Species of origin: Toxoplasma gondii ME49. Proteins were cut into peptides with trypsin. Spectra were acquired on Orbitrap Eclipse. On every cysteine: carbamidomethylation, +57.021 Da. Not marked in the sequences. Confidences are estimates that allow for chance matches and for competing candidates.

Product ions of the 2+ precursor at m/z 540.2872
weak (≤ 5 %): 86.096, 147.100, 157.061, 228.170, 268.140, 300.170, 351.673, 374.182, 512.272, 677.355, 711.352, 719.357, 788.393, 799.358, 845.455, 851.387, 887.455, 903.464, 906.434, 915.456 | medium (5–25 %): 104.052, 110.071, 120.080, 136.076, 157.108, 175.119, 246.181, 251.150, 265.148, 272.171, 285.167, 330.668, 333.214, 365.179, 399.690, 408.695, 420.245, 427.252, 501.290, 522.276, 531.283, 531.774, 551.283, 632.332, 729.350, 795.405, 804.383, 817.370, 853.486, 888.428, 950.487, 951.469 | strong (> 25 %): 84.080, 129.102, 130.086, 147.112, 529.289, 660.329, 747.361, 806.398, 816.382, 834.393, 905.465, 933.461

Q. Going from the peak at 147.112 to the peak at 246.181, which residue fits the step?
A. They sit 99.069 apart, and that matches valine (V) (residue mass 99.068).

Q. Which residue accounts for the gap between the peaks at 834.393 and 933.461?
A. The difference is 99.068, which corresponds to valine (V), residue mass 99.068.

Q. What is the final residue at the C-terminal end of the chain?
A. K, that is, lysine.

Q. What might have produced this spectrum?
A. RQPFMSSVK
Reliability: very high

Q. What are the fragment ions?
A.
y1 147.112
y2 246.181
y3 333.214
y4 420.245
y5 551.283
y7 795.405
b2 285.167
b4 529.289
b4++ 265.148
b5 660.329
b5++ 330.668
b6 747.361
b6++ 374.182
b7 834.393
b8 933.461
y1-H2O 129.102
y1-NH3 130.086
y2-H2O 228.170
y8-NH3 906.434
b2-NH3 268.140
b6-H2O 729.350
b6-H2O++ 365.179
b7-H2O 816.382
b7-NH3 817.370
b7-H2O++ 408.695
b8-H2O 915.456
a4 501.290
a5 632.332
a7 806.398
a8 905.465
prec-H2O++ 531.283
prec-NH3++ 531.774
immonium K-NH3 84.080
immonium M 104.052
immonium F 120.080

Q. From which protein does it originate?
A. Dense granule protein 3 (GRA3, B6KEU8), residues 192 to 200.